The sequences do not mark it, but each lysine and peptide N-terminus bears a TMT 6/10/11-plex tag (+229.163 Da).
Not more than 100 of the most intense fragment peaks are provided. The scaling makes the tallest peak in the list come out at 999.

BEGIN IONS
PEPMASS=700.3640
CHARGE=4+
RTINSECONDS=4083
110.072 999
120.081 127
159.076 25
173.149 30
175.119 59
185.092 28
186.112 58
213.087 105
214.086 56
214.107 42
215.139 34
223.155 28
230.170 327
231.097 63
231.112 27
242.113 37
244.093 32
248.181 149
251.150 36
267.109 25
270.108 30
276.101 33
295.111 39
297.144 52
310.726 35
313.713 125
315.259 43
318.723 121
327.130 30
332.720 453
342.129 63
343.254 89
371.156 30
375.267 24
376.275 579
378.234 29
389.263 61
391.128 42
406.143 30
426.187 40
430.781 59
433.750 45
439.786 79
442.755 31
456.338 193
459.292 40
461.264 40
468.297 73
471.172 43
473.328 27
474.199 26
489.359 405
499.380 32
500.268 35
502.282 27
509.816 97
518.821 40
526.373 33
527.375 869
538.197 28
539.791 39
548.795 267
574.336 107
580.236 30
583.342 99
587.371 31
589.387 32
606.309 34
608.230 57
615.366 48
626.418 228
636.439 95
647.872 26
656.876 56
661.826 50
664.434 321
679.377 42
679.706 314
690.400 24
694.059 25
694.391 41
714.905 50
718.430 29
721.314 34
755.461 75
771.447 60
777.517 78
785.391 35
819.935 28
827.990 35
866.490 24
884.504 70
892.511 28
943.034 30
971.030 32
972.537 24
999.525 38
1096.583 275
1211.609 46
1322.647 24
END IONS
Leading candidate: ILAHLTGTEFM(+15.99)QDPDEEHLK
Est. probability: 0.99
Mods: oxidation on M11 | Molecular formula: C118[13C]8H198N28[15N]2O39S | Monoisotopic mass: 2797.4362 Da | Matched intensity: 79% | Bond coverage: 18 of 19 | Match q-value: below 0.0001 | Taxon: Equus caballus | Residues whose order the peaks leave open: M11-Q12
Labelled peaks: 110.072 immonium H; 527.375 b3+; 376.275 y1+; 332.720 b4++; 489.359 y2+; 230.170 cleaved tag; 664.434 b4+; 1096.583 y7+; 548.795 y7++; 626.418 y3+; 456.338 b2+; 120.081 immonium F; 313.713 y3++; 574.336 b9-H2O++; 213.087 int. DP; 583.342 b9++; 509.816 b8-H2O++; 636.439 a4+; 343.254 b1+; 439.786 b6++; 777.517 b5+; 755.461 y4+; 468.297 b7++; 884.504 y5+; 231.097 int. TE; 342.129 int. PDE; 389.263 b5++; 430.781 b6-H2O++; 608.230 int. PDEEH; 656.876 b10++; 661.826 y9-NH3++; 1211.609 y8+; 433.750 y5-H2O++; 315.259 a1+; 471.172 int. PDEE; 391.128 int. M(+15.99)QD; 518.821 b8++; 459.292 b7-H2O++; 539.791 y7-H2O++; 295.111 int. FM(+15.99); 999.525 y6+; 251.150 int. HL; 500.268 y6++; 721.314 int. PDEEHL; 606.309 y8++; 215.139 int. LT; 276.101 int. M(+15.99)Q; 244.093 int. QD; 499.380 a3+; 442.755 y5++; 378.234 y4++; 185.092 int. DP-CO; 223.155 int. HL-CO; 538.197 int. FM(+15.99)QD; 647.872 b10-H2O++; 159.076 int. TG; 267.109 int. EH; 1322.647 y9-NH3+; 866.490 y5-H2O+

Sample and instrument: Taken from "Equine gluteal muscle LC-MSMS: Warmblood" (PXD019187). The sample comes from Equus caballus. The sample: strain: Warmblood; material: gluteus medius muscle; mixed groups: myofibrillar myopathy and control horses in one TMT10 set; extract: RIPA buffer protein extract, tryptic peptides. Enzymatic digestion was performed using trypsin. The instrument used was Q Exactive HF.